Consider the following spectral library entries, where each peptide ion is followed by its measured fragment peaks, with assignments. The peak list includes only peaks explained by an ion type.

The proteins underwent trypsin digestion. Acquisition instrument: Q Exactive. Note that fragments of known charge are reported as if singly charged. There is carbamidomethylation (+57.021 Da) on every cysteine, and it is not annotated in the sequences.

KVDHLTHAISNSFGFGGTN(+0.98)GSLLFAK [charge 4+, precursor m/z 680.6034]
(110.0714) 13 [imm(H)]
(120.0807) 100 [imm(F)]
(129.1020) 18 [y1-H2O]
(130.0861) 8 [y1-NH3]
(131.0813) 2 [internal-GT-CO]
(147.1126) 13 [y1]
(159.0765) 4 [internal-GT]
(177.1016) 8 [internal-FG-CO]
(199.1801) 20 [internal-LL-CO]
(200.1393) 3 [y2-H2O]
(201.1235) 4 [y2-NH3]
(202.0822) 4 [internal-SN]
(205.0973) 4 [internal-FG]
(216.0958) 4 [internal-GGT]
(218.1494) 9 [y2]
(227.1747) 8 [internal-LL]
(235.1075) 2 [internal-SF]
(260.0869) 2 [internal-N(+0.98)GS]
(261.1582) 3 [internal-LF]
(365.2179) 13 [y3]
(478.3015) 6 [y4]
(551.8007) 3 [b10++]
(591.3839) 3 [y5]
(608.8244) 6 [b11++]
(678.4134) 4 [y6]
(735.4383) 8 [y7]
(831.4475) 5 [b7]
(850.4636) 22 [y8]
(874.4838) 4 [a8]
(902.4821) 18 [b8]
(987.5688) 4 [a9]
(990.5238) 9 [y10-H2O]
(1008.5270) 3 [y10]
(1015.5635) 13 [b9]
(1047.5436) 10 [y11-H2O]
(1084.5818) 3 [b10-H2O]
(1198.6285) 5 [b11-H2O]
(1285.6597) 18 [b12-H2O]
(1303.6692) 24 [b12]
(1432.7188) 3 [b13-H2O]
(1489.7468) 13 [b14-H2O]
(1507.7585) 24 [b14]
How sure: 0.99